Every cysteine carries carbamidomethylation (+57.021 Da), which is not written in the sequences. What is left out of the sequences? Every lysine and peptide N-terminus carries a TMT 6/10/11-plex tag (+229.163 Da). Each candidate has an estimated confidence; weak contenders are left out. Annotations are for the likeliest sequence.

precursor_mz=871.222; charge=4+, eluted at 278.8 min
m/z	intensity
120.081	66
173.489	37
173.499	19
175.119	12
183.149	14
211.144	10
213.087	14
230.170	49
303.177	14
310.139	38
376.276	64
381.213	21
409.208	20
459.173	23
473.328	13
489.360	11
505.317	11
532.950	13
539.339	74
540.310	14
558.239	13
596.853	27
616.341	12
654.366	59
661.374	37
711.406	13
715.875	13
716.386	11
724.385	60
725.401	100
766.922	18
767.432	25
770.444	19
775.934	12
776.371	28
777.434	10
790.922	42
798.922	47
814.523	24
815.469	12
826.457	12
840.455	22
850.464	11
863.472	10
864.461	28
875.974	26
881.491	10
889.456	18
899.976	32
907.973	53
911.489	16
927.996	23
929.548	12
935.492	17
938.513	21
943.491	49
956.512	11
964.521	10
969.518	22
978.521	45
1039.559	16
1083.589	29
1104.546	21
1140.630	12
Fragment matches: 175.119 -> y(1) +R | 303.177 -> y(2) +Q | 616.341 -> y(5) +ALE | 776.371 -> y(6) +C | 889.456 -> y(7) +L | 1104.546 -> y(10) +GSA | 943.491 -> y(17)^2 | 815.469 -> b(5) | 770.444 -> b(9)^2 | 863.472 -> b(11)^2 +GE | 927.996 -> b(12)^2 +E | 978.521 -> b(13)^2 +T | 1083.589 -> b(15)^2 +PI | 969.518 -> b(13)-18^2 | 120.081 -> imm. F | 230.170 -> cleaved tag
Rank 1: ELLTEFGYKGEETPIIVGSALCALEQR
Confidence in the match: near certain, 99%
Mods: only the fixed ones | Molecular formula: C150[13C]8H255N35[15N]2O48S | Calculated mass: 3480.8580 Da | Matched intensity: 26% | Bonds covered: 13 of 26 | Order not shown by the fragments: E1-E5, F6-K9, P14-I15, I16-V17, G18-A20, A23-E25
Probably mixed in: FSKEEIEQM[Oxidation]FAAFPPDVTGNLDYK (4+), giving 376.276 -> y(1) | 539.339 -> y(2) | 654.366 -> y(3) | 881.491 -> y(5) | 938.513 -> y(6) | 1039.559 -> y(7)

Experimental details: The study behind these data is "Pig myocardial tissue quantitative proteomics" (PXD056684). Sample organism: Sus scrofa domesticus. Recorded for this sample: strain: Large White; material: myocardial tissue. The protease used was trypsin. The mass spectrometer used was Orbitrap Fusion, with HCD as the fragmentation method.